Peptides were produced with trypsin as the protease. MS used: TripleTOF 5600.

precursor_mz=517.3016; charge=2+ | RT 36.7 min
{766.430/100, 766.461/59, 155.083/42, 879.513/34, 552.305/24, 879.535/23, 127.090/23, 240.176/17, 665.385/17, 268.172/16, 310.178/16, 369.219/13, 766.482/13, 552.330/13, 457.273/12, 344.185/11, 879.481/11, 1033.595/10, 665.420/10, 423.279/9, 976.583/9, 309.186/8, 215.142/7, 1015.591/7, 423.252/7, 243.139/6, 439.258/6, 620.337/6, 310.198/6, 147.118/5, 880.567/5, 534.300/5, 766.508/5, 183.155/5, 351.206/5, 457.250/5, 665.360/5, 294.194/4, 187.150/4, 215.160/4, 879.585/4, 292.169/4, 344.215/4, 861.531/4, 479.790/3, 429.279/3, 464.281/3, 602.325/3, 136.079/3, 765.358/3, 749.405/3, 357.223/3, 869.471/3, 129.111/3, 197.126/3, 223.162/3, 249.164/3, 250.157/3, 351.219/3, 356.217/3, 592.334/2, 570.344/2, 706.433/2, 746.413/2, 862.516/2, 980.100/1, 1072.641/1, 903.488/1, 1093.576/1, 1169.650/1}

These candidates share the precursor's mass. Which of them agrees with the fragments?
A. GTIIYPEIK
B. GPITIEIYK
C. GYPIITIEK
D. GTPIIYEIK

Option B. Looking at matched b and y ions, we get 2 for A, 11 for B, 2 for C and 5 for D.

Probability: 99%
Assignments: 147.12 [y1] | 310.18 [y2] | 423.25 [y3] | 552.31 [y4] | 665.39 [y5] | 766.43 [y6] | 879.51 [y7] | 976.58 [y8] | 155.08 [b2] | 268.17 [b3] | 369.22 [b4] | 292.17 [y2-H2O] | 534.30 [y4-H2O] | 749.41 [y6-NH3] | 861.53 [y7-H2O] | 862.52 [y7-NH3] | 479.79 [y8-H2O^2+] | 250.16 [b3-H2O] | 351.21 [b4-H2O] | 464.28 [b5-H2O] | 706.43 [b7-H2O] | 869.47 [b8-H2O] | 127.09 [a2] | 240.18 [a3] | 1033.60 [prec] | 197.13 [int IT-H2O] | 215.14 [int IT] | 243.14 [int IE] | 344.19 [int TIE] | 356.22 [int IEI] | 457.27 [int ITIE] | 136.08 [imm. Y]